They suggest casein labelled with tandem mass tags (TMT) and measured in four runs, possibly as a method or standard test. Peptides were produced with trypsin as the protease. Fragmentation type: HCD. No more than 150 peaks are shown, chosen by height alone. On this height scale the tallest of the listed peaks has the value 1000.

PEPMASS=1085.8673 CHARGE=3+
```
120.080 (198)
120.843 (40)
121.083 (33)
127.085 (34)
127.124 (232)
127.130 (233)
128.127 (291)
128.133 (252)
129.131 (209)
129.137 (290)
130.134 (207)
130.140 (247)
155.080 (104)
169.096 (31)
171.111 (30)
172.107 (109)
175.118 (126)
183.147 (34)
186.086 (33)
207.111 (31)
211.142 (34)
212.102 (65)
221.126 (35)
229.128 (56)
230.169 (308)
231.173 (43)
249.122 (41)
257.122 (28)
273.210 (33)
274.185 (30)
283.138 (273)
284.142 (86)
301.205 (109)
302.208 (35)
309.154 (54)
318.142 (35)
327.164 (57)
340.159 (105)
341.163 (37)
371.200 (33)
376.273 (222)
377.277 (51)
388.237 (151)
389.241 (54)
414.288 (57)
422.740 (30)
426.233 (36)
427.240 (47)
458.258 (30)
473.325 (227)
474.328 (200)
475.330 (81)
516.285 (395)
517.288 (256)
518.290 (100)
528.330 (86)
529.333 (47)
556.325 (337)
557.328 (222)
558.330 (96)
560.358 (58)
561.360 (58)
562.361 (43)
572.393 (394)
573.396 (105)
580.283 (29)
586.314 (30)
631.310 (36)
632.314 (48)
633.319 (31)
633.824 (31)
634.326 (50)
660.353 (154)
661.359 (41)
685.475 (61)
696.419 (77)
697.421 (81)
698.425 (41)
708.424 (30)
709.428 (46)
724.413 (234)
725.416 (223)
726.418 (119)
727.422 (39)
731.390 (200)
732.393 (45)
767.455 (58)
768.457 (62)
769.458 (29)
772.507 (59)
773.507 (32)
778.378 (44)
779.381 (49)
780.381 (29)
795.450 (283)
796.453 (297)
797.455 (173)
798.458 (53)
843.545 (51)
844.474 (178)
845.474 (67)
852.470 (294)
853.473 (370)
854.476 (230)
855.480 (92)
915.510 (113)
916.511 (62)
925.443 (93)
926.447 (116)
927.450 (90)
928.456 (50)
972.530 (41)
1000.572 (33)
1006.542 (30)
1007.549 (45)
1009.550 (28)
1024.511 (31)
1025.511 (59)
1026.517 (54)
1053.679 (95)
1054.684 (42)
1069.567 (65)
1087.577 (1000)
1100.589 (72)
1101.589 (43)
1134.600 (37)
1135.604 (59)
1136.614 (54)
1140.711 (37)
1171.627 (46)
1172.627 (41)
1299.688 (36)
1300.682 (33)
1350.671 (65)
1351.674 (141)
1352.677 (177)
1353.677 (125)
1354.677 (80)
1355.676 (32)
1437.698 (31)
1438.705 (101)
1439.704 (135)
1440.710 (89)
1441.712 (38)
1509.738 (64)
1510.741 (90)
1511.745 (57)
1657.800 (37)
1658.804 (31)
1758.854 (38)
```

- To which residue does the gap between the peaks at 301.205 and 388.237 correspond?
  Delta = 87.032; match: serine (S) (residue mass 87.032).

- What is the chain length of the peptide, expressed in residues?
  Peptide length = 30 residues.

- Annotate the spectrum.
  {"175.12": "y1", "274.19": "y2", "516.29": "y5", "631.31": "y6", "778.38": "y7", "925.44": "y8", "1024.51": "y9", "1350.67": "y12", "1437.70": "y13", "301.21": "b1", "388.24": "b2", "556.33": "b4", "724.41": "b6", "795.45": "b7", "852.47": "b8", "1006.54": "b10", "1134.60": "b11", "1352.68": "b13", "371.20": "y3-NH3", "273.21": "a1", "528.33": "a4", "696.42": "a6", "767.46": "a7", "212.10": "GPG internal", "283.14": "PGQ internal", "309.15": "PTQ-H2O internal", "327.16": "PTQ internal", "340.16": "GPGQ internal", "426.23": "PTQV internal", "120.08": "imm F", "230.17": "cleaved tag", "127.12": "reporter ion", "127.13": "reporter ion", "128.13": "reporter ion", "128.13": "reporter ion", "129.13": "reporter ion", "129.14": "reporter ion", "130.13": "reporter ion", "130.14": "reporter ion", "121.08": "imm F 13C", "231.17": "cleaved tag 13C", "284.14": "PGQ internal 13C", "302.21": "b1 13C", "341.16": "GPGQ internal 13C", "389.24": "b2 13C", "517.29": "y5 13C", "518.29": "y5 13C2", "529.33": "a4 13C", "557.33": "b4 13C", "558.33": "b4 13C2", "725.42": "b6 13C", "726.42": "b6 13C2", "727.42": "b6 13C3", "1353.68": "b13 13C", "1354.68": "b13 13C2", "1355.68": "b13 13C3"}

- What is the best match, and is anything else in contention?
  [TMT6plex]-ASPAPAAGPGQMSFTFASPTQVFFDGANVR (99%)